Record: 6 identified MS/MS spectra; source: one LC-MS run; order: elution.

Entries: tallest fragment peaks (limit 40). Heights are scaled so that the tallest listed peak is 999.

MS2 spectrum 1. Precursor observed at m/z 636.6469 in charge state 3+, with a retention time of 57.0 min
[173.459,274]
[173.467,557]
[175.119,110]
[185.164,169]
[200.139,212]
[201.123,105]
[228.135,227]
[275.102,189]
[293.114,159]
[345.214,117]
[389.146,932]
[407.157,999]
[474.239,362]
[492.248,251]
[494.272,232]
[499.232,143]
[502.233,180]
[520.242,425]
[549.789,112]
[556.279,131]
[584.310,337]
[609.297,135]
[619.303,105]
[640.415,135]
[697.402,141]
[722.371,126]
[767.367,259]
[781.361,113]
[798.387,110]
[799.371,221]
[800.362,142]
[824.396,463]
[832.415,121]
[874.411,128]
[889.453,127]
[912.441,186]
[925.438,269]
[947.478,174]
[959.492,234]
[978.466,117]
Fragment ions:
175.119  y1 +R
494.272  y4 +GYV
609.297  y5 +D
767.367  y7 +GT
824.396  y8 +G
925.438  y9 +T
799.371  b7
492.248  b9²⁺ +LA
978.466  y10-H2O
781.361  b7-H2O
Proposed sequence: FNHDATLLATGGTDGYVR
Estimated probability: 0.90
Other contenders: -
Explained intensity: 23% | Residues whose order the peaks leave open: F1-L7, L8-A9, G12-T13, G15-V17

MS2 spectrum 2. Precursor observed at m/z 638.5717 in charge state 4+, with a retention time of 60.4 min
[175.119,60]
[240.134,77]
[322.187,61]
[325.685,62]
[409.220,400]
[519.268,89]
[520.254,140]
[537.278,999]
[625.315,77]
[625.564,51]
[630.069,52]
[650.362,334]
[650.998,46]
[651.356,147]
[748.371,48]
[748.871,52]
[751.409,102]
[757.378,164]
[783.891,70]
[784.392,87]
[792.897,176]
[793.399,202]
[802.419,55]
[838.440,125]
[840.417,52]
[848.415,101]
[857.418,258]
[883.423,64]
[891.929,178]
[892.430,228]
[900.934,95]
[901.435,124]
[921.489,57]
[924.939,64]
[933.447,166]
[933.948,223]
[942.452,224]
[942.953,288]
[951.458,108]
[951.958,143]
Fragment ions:
175.119  y1 +R
322.187  y2 +F
409.220  y3 +S
537.278  y4 +Q
650.362  y5 +L
325.685  y5²⁺
751.409  y6 +T
838.440  y7 +S
757.378  b6
792.897  b13²⁺
857.418  b14²⁺ +E
900.934  b15²⁺ +S
951.458  b16²⁺ +T
519.268  y4-H2O
520.254  y4-NH3
240.134  b2-H2O
840.417  b7-H2O
748.371  b12-H2O²⁺
748.871  b12-NH3²⁺
783.891  b13-H2O²⁺
848.415  b14-H2O²⁺
891.929  b15-H2O²⁺
942.452  b16-H2O²⁺
942.953  b16-NH3²⁺
784.392  b13-H2O²⁺ iso1
793.399  b13²⁺ iso1
892.430  b15-H2O²⁺ iso1
901.435  b15²⁺ iso1
951.958  b16²⁺ iso1
Proposed sequence: EKLQEETLQREEAESTLQSFR
Estimated probability: 0.90
Other contenders: -
Explained intensity: 83% | Residues whose order the peaks leave open: E1-E6, T7-A13

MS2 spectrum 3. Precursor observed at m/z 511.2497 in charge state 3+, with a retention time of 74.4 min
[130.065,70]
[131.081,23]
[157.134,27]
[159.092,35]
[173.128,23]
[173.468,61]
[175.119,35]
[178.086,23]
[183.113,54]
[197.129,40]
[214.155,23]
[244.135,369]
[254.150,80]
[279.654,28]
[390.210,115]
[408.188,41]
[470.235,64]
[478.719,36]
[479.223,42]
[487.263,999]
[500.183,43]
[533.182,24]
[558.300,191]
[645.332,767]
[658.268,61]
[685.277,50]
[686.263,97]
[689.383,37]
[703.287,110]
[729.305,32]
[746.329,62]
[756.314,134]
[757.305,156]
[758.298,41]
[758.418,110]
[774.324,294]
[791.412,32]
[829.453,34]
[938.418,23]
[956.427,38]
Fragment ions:
175.119  y1 +R
390.210  y4 +GSA
487.263  y5 +P
244.135  y5²⁺
558.300  y6 +A
279.654  y6²⁺
645.332  y7 +S
758.418  y8 +I
829.453  y9 +A
703.287  b6
774.324  b7 +A
470.235  y5-NH3
500.183  b5-NH3
685.277  b6-H2O
686.263  b6-NH3
756.314  b7-H2O
757.305  b7-NH3
956.427  b9-H2O
214.155  a2
746.329  a7
159.092  imm. W
Proposed sequence: QLGC(+58.01)GWAISAPGSAR
Estimated probability: 0.99
Other contenders: -
Explained intensity: 83% | Residues whose order the peaks leave open: Q1-W6, G12-A14

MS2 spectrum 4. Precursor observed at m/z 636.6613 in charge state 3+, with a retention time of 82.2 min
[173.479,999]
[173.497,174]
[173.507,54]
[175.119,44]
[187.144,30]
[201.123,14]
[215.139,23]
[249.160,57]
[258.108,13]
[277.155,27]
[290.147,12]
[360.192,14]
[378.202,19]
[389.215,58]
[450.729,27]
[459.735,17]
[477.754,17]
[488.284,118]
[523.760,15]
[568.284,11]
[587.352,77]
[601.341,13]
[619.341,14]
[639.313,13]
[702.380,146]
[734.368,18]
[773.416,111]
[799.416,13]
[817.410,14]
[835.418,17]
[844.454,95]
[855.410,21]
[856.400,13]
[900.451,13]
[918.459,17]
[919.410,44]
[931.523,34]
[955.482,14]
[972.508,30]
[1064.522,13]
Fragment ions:
175.119  y1 +R
290.147  y2 +D
389.215  y3 +V
488.284  y4 +V
587.352  y5 +V
702.380  y6 +D
773.416  y7 +A
844.454  y8 +A
972.508  y9 +Q
277.155  b2 +LY
378.202  b3 +T
619.341  b5 +LQ
734.368  b6 +D
835.418  b7 +T
1064.522  b9 +TQ
955.482  y9-NH3
477.754  y9-H2O²⁺
360.192  b3-H2O
601.341  b5-H2O
817.410  b7-H2O
918.459  b8-H2O
249.160  a2
258.108  internal-AAD
Proposed sequence: LYTLQDTTQAADVVVDR
Estimated probability: 0.99
Other contenders: -
Explained intensity: 39% | Residues whose order the peaks leave open: L1-Y2, L4-Q5

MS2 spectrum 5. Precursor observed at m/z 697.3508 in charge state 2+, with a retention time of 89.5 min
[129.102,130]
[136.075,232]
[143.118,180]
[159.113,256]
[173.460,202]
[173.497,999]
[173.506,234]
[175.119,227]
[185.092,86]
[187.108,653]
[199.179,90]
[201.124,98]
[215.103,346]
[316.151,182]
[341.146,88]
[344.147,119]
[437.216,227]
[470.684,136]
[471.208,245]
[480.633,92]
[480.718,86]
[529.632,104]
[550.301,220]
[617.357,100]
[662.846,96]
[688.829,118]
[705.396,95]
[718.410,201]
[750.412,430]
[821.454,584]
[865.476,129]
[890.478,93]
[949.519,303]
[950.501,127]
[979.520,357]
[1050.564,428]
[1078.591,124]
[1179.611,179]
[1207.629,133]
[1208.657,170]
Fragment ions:
175.119  y1 +R
437.216  y3 +FD
550.301  y4 +L
750.412  y6 +SL
821.454  y7 +A
949.519  y8 +Q
1050.564  y9 +T
1179.611  y10 +E
215.103  b2 +DV
344.147  b3 +E
187.108  a2
316.151  a3
201.124  internal-SL
Proposed sequence: DVETQASLLFDR
Estimated probability: 0.99
Other contenders: -
Explained intensity: 45% | Residues whose order the peaks leave open: D1-V2, S7-L8, F10-D11

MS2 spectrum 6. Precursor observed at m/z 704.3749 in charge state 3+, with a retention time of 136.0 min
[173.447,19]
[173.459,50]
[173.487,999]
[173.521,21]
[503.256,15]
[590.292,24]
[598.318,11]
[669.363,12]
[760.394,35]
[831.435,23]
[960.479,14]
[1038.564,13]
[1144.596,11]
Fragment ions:
503.256  y4
590.292  y5 +S
760.394  y7 +GL
831.435  y8 +A
960.479  y9 +E
1144.596  y11 +AL
598.318  b7
669.363  b8 +A
1038.564  b12
Proposed sequence: AAAEAALAAVQALEAGLSAEQR
Estimated probability: 0.90
Other contenders: -
Explained intensity: 13% | Residues whose order the peaks leave open: A1-L7, A9-Q11, G16-L17, A19-R22

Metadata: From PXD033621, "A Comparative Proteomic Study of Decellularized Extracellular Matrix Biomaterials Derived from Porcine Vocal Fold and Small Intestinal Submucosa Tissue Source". The sample was taken from Sus scrofa. Recorded for this sample: material: vocal fold; treatment: decellularized. Protease used: trypsin. Analysis was carried out on Orbitrap Fusion.